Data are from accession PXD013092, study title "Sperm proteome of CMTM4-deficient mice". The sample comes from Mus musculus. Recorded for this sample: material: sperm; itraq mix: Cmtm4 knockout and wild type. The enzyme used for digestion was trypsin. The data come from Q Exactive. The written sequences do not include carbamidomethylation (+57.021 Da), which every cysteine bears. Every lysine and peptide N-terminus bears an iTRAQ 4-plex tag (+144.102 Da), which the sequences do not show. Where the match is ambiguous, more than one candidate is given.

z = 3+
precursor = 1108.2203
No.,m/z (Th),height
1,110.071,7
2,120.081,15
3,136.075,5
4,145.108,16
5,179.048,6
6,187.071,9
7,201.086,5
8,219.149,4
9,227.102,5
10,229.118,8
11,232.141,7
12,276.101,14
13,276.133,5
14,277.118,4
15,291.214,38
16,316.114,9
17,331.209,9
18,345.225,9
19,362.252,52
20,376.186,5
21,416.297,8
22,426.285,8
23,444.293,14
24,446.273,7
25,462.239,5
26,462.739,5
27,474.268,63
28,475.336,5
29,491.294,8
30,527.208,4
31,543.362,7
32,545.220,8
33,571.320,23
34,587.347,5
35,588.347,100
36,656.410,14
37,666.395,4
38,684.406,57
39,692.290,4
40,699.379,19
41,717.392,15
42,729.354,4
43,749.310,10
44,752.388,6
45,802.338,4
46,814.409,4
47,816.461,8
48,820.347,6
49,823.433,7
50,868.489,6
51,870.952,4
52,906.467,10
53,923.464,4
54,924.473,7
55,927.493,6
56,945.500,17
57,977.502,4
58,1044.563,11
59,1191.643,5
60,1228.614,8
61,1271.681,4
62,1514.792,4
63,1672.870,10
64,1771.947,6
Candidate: SLEPLPSSGTDFGALGEEAEFVEVEPEAK
Conf.: confident, 99%
Alternative assignments: n/a
Modifications: only the fixed ones | Elemental formula: C142[13C]6H228N32[15N]2O52 | Monoisotopic mass: 3321.6384 Da | Error: +0.2 ppm | Bonds covered: 16 of 28 | Source protein: Sorting and assembly machinery component 50 homolog (Samm50, Q8BGH2) | Protein positions: 8-36 | Precursor neutral mass: 3321.639 Da
Explained peaks:
m/z 120.081: immonium F
m/z 145.108: cleaved tag
m/z 187.071: GE internal
m/z 201.086: EA internal
m/z 227.102: EP internal
m/z 229.118: VE internal
m/z 232.141: b1
m/z 276.133: FGA internal
m/z 277.118: EF internal
m/z 291.214: y1
m/z 316.114: GEE internal
m/z 345.225: b2
m/z 362.252: y2
m/z 376.186: EFV internal
m/z 446.273: a3
m/z 474.268: b3
m/z 491.294: y3
m/z 545.220: PSSGTD internal
m/z 571.320: b4
m/z 588.347: y4
m/z 656.410: a5
m/z 666.395: b5-H2O
m/z 684.406: b5
m/z 699.379: y5-H2O
m/z 717.392: y5
m/z 816.461: y6
m/z 868.489: b7
m/z 927.493: y7-H2O
m/z 945.500: y7
m/z 1044.563: y8
m/z 1191.643: y9
m/z 1228.614: b11